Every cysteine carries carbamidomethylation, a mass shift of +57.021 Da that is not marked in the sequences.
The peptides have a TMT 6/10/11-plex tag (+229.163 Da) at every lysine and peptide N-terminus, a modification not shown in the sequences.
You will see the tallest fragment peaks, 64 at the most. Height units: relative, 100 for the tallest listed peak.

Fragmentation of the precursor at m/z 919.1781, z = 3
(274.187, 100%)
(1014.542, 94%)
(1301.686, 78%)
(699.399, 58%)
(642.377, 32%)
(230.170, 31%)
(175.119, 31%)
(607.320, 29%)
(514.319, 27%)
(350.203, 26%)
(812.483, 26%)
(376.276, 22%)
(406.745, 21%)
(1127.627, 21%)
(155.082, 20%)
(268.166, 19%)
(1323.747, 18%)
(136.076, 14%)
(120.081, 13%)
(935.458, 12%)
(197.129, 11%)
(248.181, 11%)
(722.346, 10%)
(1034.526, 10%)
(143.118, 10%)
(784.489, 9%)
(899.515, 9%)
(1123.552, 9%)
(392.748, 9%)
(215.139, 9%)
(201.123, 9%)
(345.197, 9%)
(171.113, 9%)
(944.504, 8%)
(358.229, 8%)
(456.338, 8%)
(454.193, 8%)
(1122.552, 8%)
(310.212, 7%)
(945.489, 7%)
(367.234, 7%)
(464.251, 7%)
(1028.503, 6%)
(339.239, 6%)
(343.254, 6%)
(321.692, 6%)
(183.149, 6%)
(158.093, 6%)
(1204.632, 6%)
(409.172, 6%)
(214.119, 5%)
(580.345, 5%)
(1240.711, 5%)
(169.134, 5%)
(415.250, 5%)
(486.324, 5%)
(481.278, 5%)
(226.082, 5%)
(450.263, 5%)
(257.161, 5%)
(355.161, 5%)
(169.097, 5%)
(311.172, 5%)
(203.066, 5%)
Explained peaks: 175.119 [y1], 274.187 [y2], 607.320 [y5], 722.346 [y6], 935.458 [y8], 1034.526 [y9], 1204.632 [y11], 1301.686 [y12], 358.229 [b1], 415.250 [b2], 514.319 [b3], 642.377 [b4], 699.399 [b5], 812.483 [b6], 899.515 [b7], 1014.542 [b8], 1127.627 [b9], 1240.711 [b10], 158.093 [y1-NH3], 257.161 [y2-NH3], 1323.747 [b11-H2O], 486.324 [a3], 784.489 [a6], 143.118 [int GI-CO], 155.082 [int PG], 171.113 [int GI], 197.129 [int IT-H2O], 201.123 [int IS], 203.066 [int SD], 214.119 [int VN], 215.139 [int IT], 268.166 [int IPG], 367.234 [int PGLV], 481.278 [int PGLVN], 580.345 [int PGLVNV], 120.081 [imm F], 230.170 [cleaved tag]
Rank 1: QGVQGISDIITIPGLVNVDFADVR, probability 99%
Calculated mass: 2754.5119 Da; Mass error: +0.2 ppm; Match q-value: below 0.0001; Source protein: Cell division protein FtsZ (ftsZ, O85785); Residues: 218-241; Taxon: Synechococcus elongatus

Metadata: Sample from Synechococcus elongatus PCC 7942 = FACHB-805. The sample: strain: PCC 7942. The digesting enzyme was trypsin. Acquisition instrument: Q Exactive HF.